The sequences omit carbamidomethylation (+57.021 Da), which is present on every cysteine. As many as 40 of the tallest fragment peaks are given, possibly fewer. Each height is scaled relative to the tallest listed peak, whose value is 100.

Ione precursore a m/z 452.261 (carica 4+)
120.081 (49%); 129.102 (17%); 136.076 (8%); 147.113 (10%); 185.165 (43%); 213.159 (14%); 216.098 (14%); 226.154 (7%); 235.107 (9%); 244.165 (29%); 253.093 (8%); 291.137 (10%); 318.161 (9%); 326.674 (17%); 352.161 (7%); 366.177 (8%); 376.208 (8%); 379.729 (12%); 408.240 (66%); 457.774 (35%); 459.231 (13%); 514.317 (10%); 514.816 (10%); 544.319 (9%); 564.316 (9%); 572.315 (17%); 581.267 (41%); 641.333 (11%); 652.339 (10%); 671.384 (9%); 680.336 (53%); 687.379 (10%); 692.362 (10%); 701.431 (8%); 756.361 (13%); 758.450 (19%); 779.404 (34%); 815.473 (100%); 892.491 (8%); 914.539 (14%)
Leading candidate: SQIHDVVLVGGSTRIPK
Confidence: 0.99
Formula: C79H136N24O24 | Theoretical neutral mass: 1805.0159 Da | Intensity explained: 74% | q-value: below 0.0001 | Stretches of unproven order: S1-Q2, I3-D5, S12-I15
Fragment assignments:
120.081 (49%) [?]; 129.102 (17%) [y1-H2O]; 136.076 (8%) [?]; 147.113 (10%) [y1]; 185.165 (43%) [VL-CO internal]; 213.159 (14%) [VL internal]; 216.098 (14%) [b2]; 226.154 (7%) [y2-H2O]; 235.107 (9%) [?]; 244.165 (29%) [y2]; 253.093 (8%) [HD internal]; 291.137 (10%) [b5^2+]; 318.161 (9%) [?]; 326.674 (17%) [?]; 352.161 (7%) [HDV internal]; 366.177 (8%) [IHD internal]; 376.208 (8%) [?]; 379.729 (12%) [y7^2+]; 408.240 (66%) [y8^2+]; 457.774 (35%) [y9^2+]; 459.231 (13%) [?]; 514.317 (10%) [y10^2+]; 514.816 (10%) [y10^2+ iso1]; 544.319 (9%) [?]; 564.316 (9%) [?]; 572.315 (17%) [?]; 581.267 (41%) [b5]; 641.333 (11%) [?]; 652.339 (10%) [a6]; 671.384 (9%) [?]; 680.336 (53%) [b6]; 687.379 (10%) [?]; 692.362 (10%) [?]; 701.431 (8%) [y6]; 756.361 (13%) [?]; 758.450 (19%) [y7]; 779.404 (34%) [b7]; 815.473 (100%) [y8]; 892.491 (8%) [b8]; 914.539 (14%) [y9]

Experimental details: The sample originates from Trichoplusia ni. Experimental condition: strain: High Five cells; material: purified recombinant human UBR4/KCMF1/CALM1 complex with copurified insect proteins; extract: HisTrap affinity and size-exclusion purification. The proteins were cleaved with trypsin. The instrument in this experiment was Orbitrap Exploris 480; ions were fragmented by HCD.